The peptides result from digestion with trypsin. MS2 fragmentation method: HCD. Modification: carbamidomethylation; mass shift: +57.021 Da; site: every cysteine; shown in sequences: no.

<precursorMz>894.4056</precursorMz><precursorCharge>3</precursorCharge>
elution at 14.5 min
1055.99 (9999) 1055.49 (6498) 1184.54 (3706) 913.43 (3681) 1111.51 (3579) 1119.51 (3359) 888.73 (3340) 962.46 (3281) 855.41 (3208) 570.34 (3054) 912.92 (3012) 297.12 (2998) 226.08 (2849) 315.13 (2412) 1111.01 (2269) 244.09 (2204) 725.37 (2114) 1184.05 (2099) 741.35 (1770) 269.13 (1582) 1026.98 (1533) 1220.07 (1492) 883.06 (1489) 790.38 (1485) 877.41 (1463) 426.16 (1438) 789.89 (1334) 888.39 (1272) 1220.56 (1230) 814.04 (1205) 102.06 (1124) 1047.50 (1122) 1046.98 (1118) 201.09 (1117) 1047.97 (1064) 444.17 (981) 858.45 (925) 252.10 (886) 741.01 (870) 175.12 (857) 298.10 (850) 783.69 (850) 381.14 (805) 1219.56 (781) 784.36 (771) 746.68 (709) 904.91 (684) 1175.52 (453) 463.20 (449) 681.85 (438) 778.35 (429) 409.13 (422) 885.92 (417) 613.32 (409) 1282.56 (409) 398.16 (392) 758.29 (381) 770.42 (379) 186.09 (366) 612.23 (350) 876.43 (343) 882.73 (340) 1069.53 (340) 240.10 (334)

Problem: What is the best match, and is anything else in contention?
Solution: ENAEQGEVDMESHRNANAEPAVQR - 99%

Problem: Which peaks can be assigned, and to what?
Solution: a1+ = 102.06; y1+ = 175.12; NA internal = 186.09; AE internal = 201.09; b2-H2O+ = 226.08; b2+ = 244.09; b3-H2O+ = 297.12; b3-NH3+ = 298.10; b3+ = 315.13; b4-H2O+ = 426.16; b4+ = 444.17; y5+ = 570.34; b6-NH3+ = 612.23; y11++ = 613.32; y12++ = 681.85; y13++ = 725.37; b7+ = 758.29; y7+ = 770.42; y14++ = 789.89; y15++ = 855.41; p-H2O+++ = 888.39; p-NH3+++ = 888.73; y16++ = 912.92; y16++ 13C = 913.43; y17++ = 962.46; y18++ = 1026.98; y19-NH3++ = 1046.98; y19++ = 1055.49; y19++ 13C = 1055.99; y10+ = 1069.53; y20-NH3++ = 1111.01; y20-NH3++ 13C = 1111.51; y20++ = 1119.51; y21-NH3++ = 1175.52; y21++ = 1184.05; y22++ = 1219.56

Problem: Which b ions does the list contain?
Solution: b2, b3, b4 and b7.